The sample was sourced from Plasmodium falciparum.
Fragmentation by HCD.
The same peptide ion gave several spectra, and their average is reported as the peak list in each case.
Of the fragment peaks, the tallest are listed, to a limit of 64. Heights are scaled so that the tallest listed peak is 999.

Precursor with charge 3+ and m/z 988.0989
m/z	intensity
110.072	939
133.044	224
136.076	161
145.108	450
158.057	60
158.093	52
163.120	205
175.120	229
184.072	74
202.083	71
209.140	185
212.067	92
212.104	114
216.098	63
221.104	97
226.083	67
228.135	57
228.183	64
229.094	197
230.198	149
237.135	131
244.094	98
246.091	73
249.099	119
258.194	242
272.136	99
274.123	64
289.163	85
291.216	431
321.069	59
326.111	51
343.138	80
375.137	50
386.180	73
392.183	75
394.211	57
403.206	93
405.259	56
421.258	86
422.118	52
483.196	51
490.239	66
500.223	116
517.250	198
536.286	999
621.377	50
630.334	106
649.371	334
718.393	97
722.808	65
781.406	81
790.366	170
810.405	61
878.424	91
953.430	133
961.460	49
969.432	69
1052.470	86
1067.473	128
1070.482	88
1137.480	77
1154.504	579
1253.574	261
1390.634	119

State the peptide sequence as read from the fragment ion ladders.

Neutral precursor mass: 2961.275 Da, from m/z 988.0989 at charge 3+.

The y-ion series, read from the C-terminus, with a start of 19.018 (water plus a proton):
y1 175.120: +156.102 = R
y2 289.163: +114.043 = N
y3 403.206: +114.043 = N
y4 517.250: +114.044 = N
y5 630.334: +113.084 = L/I
y ion 790.366: +160.032 = a gap, perhaps C + G
y ion 953.430: +163.064 = Y
y ion 1067.473: +114.043 = N
y ion 1154.504: +87.031 = S
y ion 1253.574: +99.070 = V
y ion 1390.634: +137.060 = H
Remainder from the last y ion to MH+: 1571.65 = an unread stretch

From the N-terminus, the b series, with one proton (1.007) as its origin:
b1 258.194: +257.187 = L/I with the terminal +144.10
b2 421.258: +163.064 = Y
b3 536.286: +115.028 = D
b4 649.371: +113.085 = L/I
b ion 969.432: +320.061 = an unread stretch
b ion 1070.482: +101.050 = T

b 1070.482 plus y 1390.634 differs from the neutral mass plus two protons by 502.17 = an unread stretch

The steps fix (itraq4)-LYDL{320.061}T{502.17}HVSNY{160.032}LNNNR, where a mass stands for residues that they leave open. Leu and Ile weigh the same, so both are written L.

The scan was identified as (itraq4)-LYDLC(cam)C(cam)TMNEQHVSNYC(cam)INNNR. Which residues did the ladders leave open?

320.061 Da is C(cam)C(cam), whose residues add up to 320.061.
502.17 Da is MNEQ, whose residues add up to 502.185.
160.032 Da is C(cam), whose residues add up to 160.031.
The peptide's calculated mass is 2961.275 Da.

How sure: confident, 99%
Ions assigned: [(110.072, "H immonium"), (133.044, "C(cam) immonium"), (136.076, "Y immonium"), (145.108, "cleaved tag"), (158.093, "y1-NH3+"), (175.120, "y1+"), (184.072, "internal-SN-H2O"), (202.083, "internal-SN"), (209.140, "internal-HV-CO"), (216.098, "internal-NE-CO"), (226.083, "internal-NE-H2O"), (228.135, "internal-IN"), (229.094, "internal-NN"), (230.198, "a1+"), (237.135, "internal-HV"), (244.094, "internal-NE"), (246.091, "internal-MN"), (258.194, "b1+"), (272.136, "y2-NH3+"), (274.123, "internal-LC(cam)"), (289.163, "y2+"), (321.069, "internal-C(cam)C(cam)"), (343.138, "internal-NNN"), (375.137, "internal-MNE"), (386.180, "y3-NH3+"), (392.183, "internal-YDL"), (403.206, "y3+"), (421.258, "b2+"), (422.118, "internal-C(cam)C(cam)T"), (500.223, "y4-NH3+"), (517.250, "y4+"), (536.286, "b3+"), (621.377, "a4+"), (630.334, "y5+"), (649.371, "b4+"), (790.366, "y6+"), (953.430, "y7+"), (969.432, "b6+"), (1052.470, "b7-H2O+"), (1067.473, "y8+"), (1070.482, "b7+"), (1137.480, "y9-NH3+"), (1154.504, "y9+"), (1253.574, "y10+"), (1390.634, "y11+")]